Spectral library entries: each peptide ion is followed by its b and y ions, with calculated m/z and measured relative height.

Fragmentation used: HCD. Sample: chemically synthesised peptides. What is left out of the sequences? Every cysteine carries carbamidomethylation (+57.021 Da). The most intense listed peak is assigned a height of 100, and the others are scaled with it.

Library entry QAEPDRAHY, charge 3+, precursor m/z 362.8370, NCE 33
182.08 45 y1
200.10 3 b2
273.64 17 y4^2+
319.14 23 y2
329.15 1 b3
331.16 33 y5^2+
349.17 1 b6^2+
379.68 100 y6^2+
384.69 3 b7^2+
390.18 7 y3
426.20 2 b4
444.20 14 y7^2+
453.21 5 b8^2+
479.72 2 y8^2+
546.28 16 y4
661.31 38 y5
758.36 43 y6

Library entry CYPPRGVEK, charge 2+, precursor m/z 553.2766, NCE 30
147.11 9 y1
324.10 17 b2
391.73 43 y7^2+
473.26 6 y8^2+
685.40 10 y6
782.45 100 y7
959.44 7 b8

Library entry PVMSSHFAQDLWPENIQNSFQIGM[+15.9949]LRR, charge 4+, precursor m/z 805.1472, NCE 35
175.12 29 y1
197.13 43 b2
320.15 7 b6^2+
328.17 8 b3
393.68 5 b7^2+
429.20 5 b8^2+
493.23 6 b9^2+
550.75 76 b10^2+
606.98 12 y15^3+
619.33 4 y10^2+
639.29 15 b6
683.36 14 y11^2+
700.33 6 b12^2+
786.36 12 b7
796.92 30 y13^2+
857.40 12 b8
861.44 18 y14^2+
909.97 100 y15^2+
985.46 5 b9
1003.01 10 y16^2+
1100.48 32 b10
1213.57 35 b11
1216.61 6 y20^2+
1399.65 6 b12

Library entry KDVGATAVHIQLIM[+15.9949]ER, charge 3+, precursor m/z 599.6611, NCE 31
175.12 21 y1
244.13 26 b2
343.20 17 b3
400.22 6 b4
440.24 70 b9^2+
451.20 10 y3
496.78 20 b10^2+
528.29 39 y8^2+
560.81 18 b11^2+
564.28 23 y4
613.34 18 y10^2+
617.35 11 b12^2+
643.34 11 b7
663.86 17 y11^2+
677.37 29 y5
699.38 13 y12^2+
727.89 84 y13^2+
742.41 54 b8
777.43 77 y14^2+
805.42 79 y6
834.94 100 y15^2+
879.47 20 b9
918.51 48 y7
992.55 12 b10
1055.57 29 y8
1154.64 6 y9

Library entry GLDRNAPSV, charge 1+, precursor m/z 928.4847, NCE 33
171.11 5 b2
286.14 7 b3
302.17 40 y3
373.21 6 y4
442.24 39 b4
556.28 25 b5
627.32 21 b6
643.35 100 y6
758.38 7 y7
811.41 9 b8

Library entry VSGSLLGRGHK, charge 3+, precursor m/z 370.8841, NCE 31
147.11 20 y1
187.11 14 b2
284.17 3 y2
334.20 8 y6^2+
341.19 4 y3
390.75 9 y7^2+
434.26 12 y8^2+
462.77 38 y9^2+
506.29 100 y10^2+
554.32 45 y5
667.40 45 y6
780.48 8 y7
867.52 6 y8

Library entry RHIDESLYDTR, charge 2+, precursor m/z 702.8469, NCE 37
175.12 12 y1
276.17 100 y2
294.17 2 b2
369.68 1 b6^2+
391.19 1 y3
407.25 2 b3
426.22 1 b7^2+
522.28 20 b4
554.26 1 y4
615.79 1 b10^2+
624.80 2 y10^2+
651.32 3 b5
667.34 1 y5
738.35 3 b6
754.37 4 y6
851.44 5 b7
883.42 9 y7
998.44 6 y8
1014.50 3 b8
1111.53 6 y9
1129.53 28 b9
1230.57 1 b10
1248.59 6 y10

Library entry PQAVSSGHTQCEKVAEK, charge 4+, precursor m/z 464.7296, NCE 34
147.11 55 y1
223.63 1 y4^2+
226.12 83 b2
276.16 24 y2
287.68 3 y5^2+
297.16 38 b3
347.19 60 y3
382.69 5 b8^2+
396.22 15 b4
410.54 12 y10^3+
429.54 5 y11^3+
432.22 3 y7^2+
433.21 7 b9^2+
446.26 42 y4
458.55 6 y12^3+
483.26 7 b5
487.56 18 y13^3+
496.25 3 y8^2+
497.24 13 b10^2+
503.91 3 b14^3+
520.59 6 y14^3+
527.59 3 b15^3+
544.27 3 y15^3+
546.77 27 y9^2+
570.60 3 b16^3+
574.36 15 y5
577.26 4 b11^2+
615.30 22 y10^2+
627.31 6 b7
641.78 11 b12^2+
643.81 21 y11^2+
687.33 28 y12^2+
703.40 8 y6
705.83 2 b13^2+
730.84 100 y13^2+
764.37 1 b8
780.38 18 y14^2+
815.90 4 y15^2+
863.43 18 y7
865.42 3 b9
991.49 8 y8
993.47 4 b10
1092.54 17 y9

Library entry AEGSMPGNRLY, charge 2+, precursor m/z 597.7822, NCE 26
182.08 2 y1
201.09 19 b2
258.11 6 b3
295.17 2 y2
345.14 11 b4
360.20 14 y6^2+
425.72 5 y7^2+
450.70 2 b9^2+
451.27 1 y3
469.23 1 y8^2+
476.18 11 b5
497.74 3 y9^2+
507.25 3 b10^2+
562.26 2 y10^2+
565.31 1 y4
573.23 1 b6
622.33 4 y5
630.26 1 b7
719.38 100 y6
850.42 10 y7
900.40 1 b9
937.46 3 y8
994.48 16 y9
1013.48 1 b10
1123.52 1 y10

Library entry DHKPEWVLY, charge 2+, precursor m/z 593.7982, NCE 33
182.08 100 y1
253.09 63 b2
295.17 81 y2
381.19 22 b3
397.19 26 b6^2+
446.72 34 b7^2+
503.26 25 b8^2+
607.28 14 b5
793.36 31 b6
892.43 90 b7
934.50 11 y7
1005.52 13 b8

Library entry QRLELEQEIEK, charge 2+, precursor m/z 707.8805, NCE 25
147.11 60 y1
276.16 65 y2
285.17 8 b2
389.24 38 y3
449.24 9 b7^2+
513.76 53 b8^2+
518.28 9 y4
527.29 10 b4
570.31 16 b9^2+
634.83 21 b10^2+
640.38 7 b5
646.34 10 y5
769.42 30 b6
775.38 5 y6
888.47 20 y7
897.48 24 b7
1026.52 100 b8
1130.59 8 y9
1139.61 90 b9
1268.65 82 b10

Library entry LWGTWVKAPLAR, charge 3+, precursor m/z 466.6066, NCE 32
175.12 13 y1
228.65 8 y4^2+
246.16 3 y2
264.17 1 y5^2+
300.17 13 b2
328.22 6 y6^2+
359.24 3 y3
377.75 5 y7^2+
456.29 54 y4
458.24 1 b4
470.79 23 y8^2+
521.31 13 y9^2+
527.33 75 y5
549.82 79 y10^2+
642.86 62 y11^2+
655.42 100 y6
743.39 1 b6
754.49 44 y7
940.57 12 y8
1041.62 2 y9
1098.64 2 y10